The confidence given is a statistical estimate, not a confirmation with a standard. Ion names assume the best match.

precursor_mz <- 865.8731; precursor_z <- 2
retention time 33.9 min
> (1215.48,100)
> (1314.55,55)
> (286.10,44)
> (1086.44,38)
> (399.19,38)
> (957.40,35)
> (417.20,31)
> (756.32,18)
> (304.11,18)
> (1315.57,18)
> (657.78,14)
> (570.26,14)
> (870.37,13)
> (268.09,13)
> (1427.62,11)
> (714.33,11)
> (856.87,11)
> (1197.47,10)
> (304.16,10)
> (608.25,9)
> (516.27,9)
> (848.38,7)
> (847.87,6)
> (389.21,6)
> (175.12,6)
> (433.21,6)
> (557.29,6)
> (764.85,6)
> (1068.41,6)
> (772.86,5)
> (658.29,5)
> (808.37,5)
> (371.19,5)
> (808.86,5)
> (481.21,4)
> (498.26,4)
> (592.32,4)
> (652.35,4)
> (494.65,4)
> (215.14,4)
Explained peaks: 175.12 y1; 215.14 internal TL; 286.10 b3-H2O; 304.11 b3; 304.16 y2; 399.19 b4-H2O; 417.20 b4; 433.21 y3; 498.26 b5-H2O; 516.27 b5; 570.26 y4; 608.25 y10^2; 657.78 y11^2; 714.33 y12^2; 756.32 y6; 764.85 y13^2; 808.37 y14^2; 856.87 parent-H2O^2; 870.37 y7; 957.40 y8; 1086.44 y9; 1197.47 y10-H2O; 1215.48 y10; 1314.55 y11; 1427.62 b13
Peptide matches:
  DSTLVEESNGEHEER (confidence 0.99)
Calculated mass: 1729.7391 Da
Mass error: -4.3 ppm
Bonds covered: 13 of 14
From protein: tRNA (adenine(58)-N(1))-methyltransferase non-catalytic subunit TRM6 (Trmt6, G3GSC9)
Residues: 281-295
Order taken from the database: G10-E11

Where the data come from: The sample material stems from Cricetulus griseus. Conditions of this sample: strain: CHO-K1 (monoclonal antibody producing); material: cells; medium: SFM-II; treatment: temperature shift to 31 °C. The digestion used trypsin. For these measurements the instrument was Orbitrap Eclipse and fragmentation was done by HCD.